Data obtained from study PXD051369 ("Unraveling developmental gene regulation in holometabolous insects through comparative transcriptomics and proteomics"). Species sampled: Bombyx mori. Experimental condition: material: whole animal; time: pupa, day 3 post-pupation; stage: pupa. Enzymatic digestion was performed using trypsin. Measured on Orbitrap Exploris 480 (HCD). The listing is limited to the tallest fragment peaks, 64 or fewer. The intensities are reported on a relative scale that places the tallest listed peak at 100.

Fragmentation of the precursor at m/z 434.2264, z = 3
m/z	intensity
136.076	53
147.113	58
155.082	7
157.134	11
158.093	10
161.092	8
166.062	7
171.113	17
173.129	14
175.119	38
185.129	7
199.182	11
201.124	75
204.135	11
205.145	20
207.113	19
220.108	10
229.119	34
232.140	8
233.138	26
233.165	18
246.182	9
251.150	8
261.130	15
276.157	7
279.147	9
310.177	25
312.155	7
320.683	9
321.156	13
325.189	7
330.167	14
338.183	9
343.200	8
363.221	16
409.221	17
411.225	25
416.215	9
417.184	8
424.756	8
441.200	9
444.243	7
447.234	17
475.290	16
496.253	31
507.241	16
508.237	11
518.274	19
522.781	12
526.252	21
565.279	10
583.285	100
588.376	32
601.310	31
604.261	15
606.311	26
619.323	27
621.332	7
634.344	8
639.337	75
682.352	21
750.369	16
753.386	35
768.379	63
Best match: KGGGFATVSSAYR, probability 0.99
Precursor mass error: +0.2 ppm | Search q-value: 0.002 | Measured neutral mass: 1299.657 Da
Matched peaks:
mz,ion
136.076,Imm-Y
158.093,y1-NH3
175.119,y1
321.156,y2-NH3
338.183,y2
409.221,y3
447.234,b5
496.253,y4
518.274,b6
565.279,y5-H2O
583.285,y5
601.310,b7-H2O
619.323,b7
682.352,y6